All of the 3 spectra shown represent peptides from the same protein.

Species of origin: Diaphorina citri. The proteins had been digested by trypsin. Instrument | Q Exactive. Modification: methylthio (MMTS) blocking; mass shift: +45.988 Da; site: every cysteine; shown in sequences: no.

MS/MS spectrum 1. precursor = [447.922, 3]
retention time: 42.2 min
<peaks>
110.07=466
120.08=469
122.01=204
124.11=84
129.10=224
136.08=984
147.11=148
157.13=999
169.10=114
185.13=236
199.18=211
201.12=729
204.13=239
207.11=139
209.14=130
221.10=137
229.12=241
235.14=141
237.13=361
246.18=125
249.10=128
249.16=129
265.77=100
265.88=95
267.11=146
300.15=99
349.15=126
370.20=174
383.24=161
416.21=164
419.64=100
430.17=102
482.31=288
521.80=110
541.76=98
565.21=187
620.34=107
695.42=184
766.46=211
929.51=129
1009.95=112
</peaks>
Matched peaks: 147.11 [y1 +K] | 246.18 [y2 +V] | 383.24 [y3 +H] | 482.31 [y4 +V] | 695.42 [y6 +NV] | 766.46 [y7 +A] | 929.51 [y8 +Y] | 521.80 [y9²⁺ +L] | 185.13 [b2 +AL] | 300.15 [b3 +D] | 129.10 [y1-H2O] | 157.13 [a2] | 201.12 [int(LD-CO)] | 209.14 [int(VH-CO)] | 229.12 [int(LD)] | 237.13 [int(VH)] | 349.15 [int(YAN)] | 110.07 [H immonium] | 136.08 [Y immonium]
Peptide: ALDLYANVVHVK - 99%

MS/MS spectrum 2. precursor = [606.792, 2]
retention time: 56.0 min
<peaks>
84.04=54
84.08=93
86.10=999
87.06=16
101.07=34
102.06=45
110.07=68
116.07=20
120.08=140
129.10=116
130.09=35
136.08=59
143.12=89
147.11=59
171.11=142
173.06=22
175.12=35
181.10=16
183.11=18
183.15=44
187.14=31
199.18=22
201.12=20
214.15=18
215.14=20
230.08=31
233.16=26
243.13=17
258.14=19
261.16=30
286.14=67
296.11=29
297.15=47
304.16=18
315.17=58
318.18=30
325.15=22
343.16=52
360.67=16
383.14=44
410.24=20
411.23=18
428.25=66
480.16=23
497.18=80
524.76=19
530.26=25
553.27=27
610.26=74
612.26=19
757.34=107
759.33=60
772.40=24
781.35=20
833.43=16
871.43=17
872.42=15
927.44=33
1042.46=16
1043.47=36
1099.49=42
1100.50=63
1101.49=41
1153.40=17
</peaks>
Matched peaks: 147.11 [y1 +K] | 296.11 [y2 +C] | 383.14 [y3 +S] | 497.18 [y4 +N] | 610.26 [y5 +L] | 757.34 [y6 +F] | 927.44 [y8 +GL] | 1042.46 [y9 +D] | 1099.49 [y10 +G] | 171.11 [b2 +LG] | 286.14 [b3 +D] | 343.16 [b4 +G] | 129.10 [y1-H2O] | 130.09 [y1-NH3] | 480.16 [y4-NH3] | 325.15 [b4-H2O] | 143.12 [a2] | 258.14 [a3] | 315.17 [a4] | 173.06 [int(GD)] | 230.08 [int(GDG)] | 233.16 [int(LF-CO)] | 261.16 [int(LF)] | 318.18 [int(GLF)] | 84.08 [K-NH3 immonium] | 86.10 [L/I immonium] | 87.06 [N immonium] | 120.08 [F immonium]
Peptide: LGDGLFLNSCK - 99%

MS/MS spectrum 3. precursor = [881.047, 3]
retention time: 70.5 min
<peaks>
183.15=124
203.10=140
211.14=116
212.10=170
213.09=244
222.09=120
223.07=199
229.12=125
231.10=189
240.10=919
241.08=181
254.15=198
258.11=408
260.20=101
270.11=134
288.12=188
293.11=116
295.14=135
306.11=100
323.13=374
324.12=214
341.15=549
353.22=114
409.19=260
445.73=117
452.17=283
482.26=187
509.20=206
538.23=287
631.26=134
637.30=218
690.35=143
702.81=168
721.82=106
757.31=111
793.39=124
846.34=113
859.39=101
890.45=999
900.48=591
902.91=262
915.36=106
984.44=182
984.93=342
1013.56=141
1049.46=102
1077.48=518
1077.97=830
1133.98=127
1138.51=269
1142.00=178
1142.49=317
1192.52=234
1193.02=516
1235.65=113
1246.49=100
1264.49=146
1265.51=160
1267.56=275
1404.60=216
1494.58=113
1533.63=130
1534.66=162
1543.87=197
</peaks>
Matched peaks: 260.20 [y2 +LK] | 409.19 [y3 +C] | 538.23 [y4 +E] | 637.30 [y5 +V] | 793.39 [y7 +GV] | 890.45 [y8 +P] | 445.73 [y8²⁺] | 1138.51 [y10 +CV] | 1267.56 [y11 +E] | 1404.60 [y12 +H] | 702.81 [y12²⁺] | 859.39 [y15²⁺ +ALE] | 902.91 [y16²⁺ +S] | 984.44 [y17²⁺ +Y] | 1077.48 [y19²⁺ +GE] | 1142.00 [y20²⁺ +E] | 1192.52 [y21²⁺ +T] | 258.11 [b2 +EQ] | 240.10 [b2-H2O] | 241.08 [b2-NH3] | 341.15 [b3-H2O] | 203.10 [int(TE-CO)] | 213.09 [int(TE-H2O)] | 229.12 [int(VE)] | 231.10 [int(TE)] | 254.15 [int(VPG)] | 270.11 [int(TEG-H2O)] | 288.12 [int(TEG)] | 293.11 [int(EY)] | 353.22 [int(VPGV)] | 482.26 [int(PGVVE)] | 631.26 [int(PGVVEC)] | 1077.97 [y19²⁺ M+1] | 1193.02 [y21²⁺ M+1]
Peptide: EQTEGEYSALEHECVPGVVECLK - 99%

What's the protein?
Isocitrate dehydrogenase [NAD] subunit, mitochondrial (LOC103514456, A0A1S3DA33).

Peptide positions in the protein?
ALDLYANVVHVK (130-141), EQTEGEYSALEHECVPGVVECLK (160-182), LGDGLFLNSCK (219-229).

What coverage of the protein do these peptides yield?
12% (46 of 386 residues).